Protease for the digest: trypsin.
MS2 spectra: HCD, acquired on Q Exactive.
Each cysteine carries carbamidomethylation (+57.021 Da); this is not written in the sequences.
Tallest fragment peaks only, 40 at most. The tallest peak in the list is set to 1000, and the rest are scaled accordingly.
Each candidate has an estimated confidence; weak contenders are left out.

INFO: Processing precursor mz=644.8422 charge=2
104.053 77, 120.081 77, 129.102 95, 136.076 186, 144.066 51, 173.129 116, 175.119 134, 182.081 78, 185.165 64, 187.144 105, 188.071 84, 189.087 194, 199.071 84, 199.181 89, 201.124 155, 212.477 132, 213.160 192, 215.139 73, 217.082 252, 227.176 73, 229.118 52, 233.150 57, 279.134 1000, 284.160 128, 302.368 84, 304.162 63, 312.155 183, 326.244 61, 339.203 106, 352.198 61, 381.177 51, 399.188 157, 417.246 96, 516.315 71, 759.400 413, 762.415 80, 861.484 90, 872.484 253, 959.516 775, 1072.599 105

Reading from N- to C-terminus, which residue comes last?
R, arginine.

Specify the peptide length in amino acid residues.
Length: 11 residues.

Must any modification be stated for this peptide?
No reportable modification.

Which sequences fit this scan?
#1 DTISLDQVIER (confidence 0.99)

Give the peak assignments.
- 959.516: y8
- 759.400: y6
- 872.484: y7
- 217.082: b2
- 189.087: a2
- 213.160: internal VI
- 312.155: b3-H2O
- 399.188: b4-H2O
- 201.124: internal IS
- 175.119: y1
- 173.129: internal IS-CO
- 187.144: internal TI-CO
- 1072.599: y9
- 417.246: y3
- 199.071: b2-H2O
- 215.139: internal TI
- 516.315: y4
- 185.165: internal VI-CO
- 304.162: y2
- 229.118: internal LD

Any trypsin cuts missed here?
It has none.

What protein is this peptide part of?
Malonyl CoA-acyl carrier protein transacylase (fabD, A0A378K8I7), residues 300 to 310.

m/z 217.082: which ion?
The ion at m/z 217.082 is b2, corresponding to the first 2 residues (DT), charge 1+.

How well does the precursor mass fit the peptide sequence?
theoretical_mz=644.8408; error=+2.2 ppm.